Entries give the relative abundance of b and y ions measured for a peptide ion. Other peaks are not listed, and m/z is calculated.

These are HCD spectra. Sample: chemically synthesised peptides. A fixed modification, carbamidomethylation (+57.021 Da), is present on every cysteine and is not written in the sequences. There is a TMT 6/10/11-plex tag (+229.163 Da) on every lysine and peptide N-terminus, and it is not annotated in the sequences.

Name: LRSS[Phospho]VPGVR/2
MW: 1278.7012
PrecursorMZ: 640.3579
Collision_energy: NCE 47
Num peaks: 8
175.1190 999 y1
274.1874 50 y2
331.2088 30 y3
343.2543 150 b1
428.2616 460 y4
499.3554 130 b2
527.3300 150 y5
586.3874 30 b3

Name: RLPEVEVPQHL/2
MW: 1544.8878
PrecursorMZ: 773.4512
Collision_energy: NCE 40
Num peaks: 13
269.1608 999 y2
386.2713 250 b1
477.2845 559 b6^2+
494.2722 200 y4
499.3554 90 b2
526.8187 280 b7^2+
575.3451 80 b8^2+
639.3744 130 b9^2+
725.4507 190 b4
824.5192 120 b5
953.5618 919 b6
1052.6301 200 b7
1277.7415 170 b9

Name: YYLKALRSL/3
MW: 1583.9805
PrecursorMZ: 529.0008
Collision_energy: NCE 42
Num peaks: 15
132.1019 130 y1
219.1339 150 y2
375.2350 110 y3
393.2336 300 b1
458.8107 100 y6^2+
488.3191 40 y4
513.8231 999 b4^2+
515.3527 110 y7^2+
549.3416 739 b5^2+
556.2969 410 b2
559.3562 110 y5
596.8844 300 y8^2+
605.8837 380 b6^2+
669.3809 140 b3
916.6141 30 y6

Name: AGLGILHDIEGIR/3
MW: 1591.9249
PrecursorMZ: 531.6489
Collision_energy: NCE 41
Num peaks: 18
175.1190 200 y1
288.2030 20 y2
301.2073 60 b1
345.2245 220 y3
358.2288 120 b2
420.2221 190 y7^2+
446.2843 30 b7^2+
471.3128 190 b3
474.2671 100 y4
476.7642 10 y8^2+
503.7978 120 b8^2+
528.3343 999 b4
587.3511 360 y5
641.4184 480 b5
702.3781 400 y6
754.5024 160 b6
839.4370 160 y7
952.5211 40 y8

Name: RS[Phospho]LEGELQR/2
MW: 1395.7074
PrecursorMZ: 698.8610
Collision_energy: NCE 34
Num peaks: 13
175.1190 999 y1
303.1775 80 y2
386.2713 480 b1
416.2616 380 y3
491.2338 80 b6^2+
545.3042 50 y4
602.3256 480 y5
611.8052 70 b8^2+
731.3682 100 y6
795.3964 100 b4
844.4523 260 y7
1011.4507 50 y8
1222.6030 60 b8

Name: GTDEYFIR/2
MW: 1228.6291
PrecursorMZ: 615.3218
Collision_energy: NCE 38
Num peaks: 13
175.1190 999 y1
287.1917 80 b1
288.2030 90 y2
388.2393 60 b2
435.2714 60 y3
503.2663 619 b3
598.3348 260 y4
632.3089 639 b4
727.3774 360 y5
795.3722 509 b5
842.4043 40 y6
942.4406 250 b6
943.4520 170 y7

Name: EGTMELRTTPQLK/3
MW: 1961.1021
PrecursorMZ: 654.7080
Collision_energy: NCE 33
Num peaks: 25
357.7392 180 y4^2+
359.2128 120 b1
376.2757 190 y1
408.2631 20 y5^2+
416.2343 30 b2
489.3598 120 y2
517.2819 60 b3
523.7787 150 b7^2+
536.8375 10 y7^2+
574.3026 40 b8^2+
593.3795 999 y8^2+
617.4184 50 y3
624.8264 50 b9^2+
648.3224 100 b4
657.9008 20 y9^2+
714.4711 350 y4
723.4210 40 y10^2+
737.3821 60 b11^2+
773.9448 20 y11^2+
777.3651 390 b5
793.9241 40 b12^2+
802.4556 170 y12^2+
815.5188 50 y5
890.4491 40 b6
916.5665 70 y6

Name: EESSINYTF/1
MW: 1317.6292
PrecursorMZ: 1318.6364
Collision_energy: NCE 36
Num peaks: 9
267.1339 10 y2
359.2128 310 b1
488.2554 440 b2
575.2874 509 b3
662.3195 999 b4
775.4035 280 b5
889.4465 559 b6
1052.5098 90 b7
1153.5575 20 b8